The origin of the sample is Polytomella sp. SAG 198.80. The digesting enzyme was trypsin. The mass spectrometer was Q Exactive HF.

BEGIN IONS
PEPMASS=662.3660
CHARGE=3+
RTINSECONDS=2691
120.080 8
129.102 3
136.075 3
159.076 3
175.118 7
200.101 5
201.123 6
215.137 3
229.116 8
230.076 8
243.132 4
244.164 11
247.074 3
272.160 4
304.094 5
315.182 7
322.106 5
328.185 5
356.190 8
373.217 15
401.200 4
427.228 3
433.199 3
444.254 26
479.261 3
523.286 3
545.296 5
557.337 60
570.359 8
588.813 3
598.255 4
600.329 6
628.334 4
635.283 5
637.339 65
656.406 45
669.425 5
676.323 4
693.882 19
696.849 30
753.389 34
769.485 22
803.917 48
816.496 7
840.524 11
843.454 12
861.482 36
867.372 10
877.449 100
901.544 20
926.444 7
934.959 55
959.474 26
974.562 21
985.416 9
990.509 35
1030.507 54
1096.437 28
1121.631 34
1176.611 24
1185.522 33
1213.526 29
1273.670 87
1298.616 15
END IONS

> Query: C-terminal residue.
K, lysine.

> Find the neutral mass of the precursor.
1984.076 Da; that is (m/z − 1.00728) times 3.

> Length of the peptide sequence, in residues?
It has 19 residues.

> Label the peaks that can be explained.
244.164 y2 +PK, 600.329 y6, 843.454 y8 +DK, 990.509 y9 +F, 545.296 y10²⁺ +V, 1176.611 y11 +S, 588.813 y11²⁺, 1273.670 y12 +P, 637.339 y12²⁺, 693.882 y13²⁺ +L, 159.076 b2 +TG, 272.160 b3 +L, 401.200 b4 +E, 129.102 y1-H2O, 628.334 y12-H2O²⁺, 328.185 internal EVV, 120.080 immonium F

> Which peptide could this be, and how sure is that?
{"TGLEVVLPSVFDKDAVAPK": "confident"}

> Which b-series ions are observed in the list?
b2, b3 and b4.

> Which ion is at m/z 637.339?
m/z 637.339 represents y12²⁺, namely the last 12 residues (PSVFDKDAVAPK), charge 2+.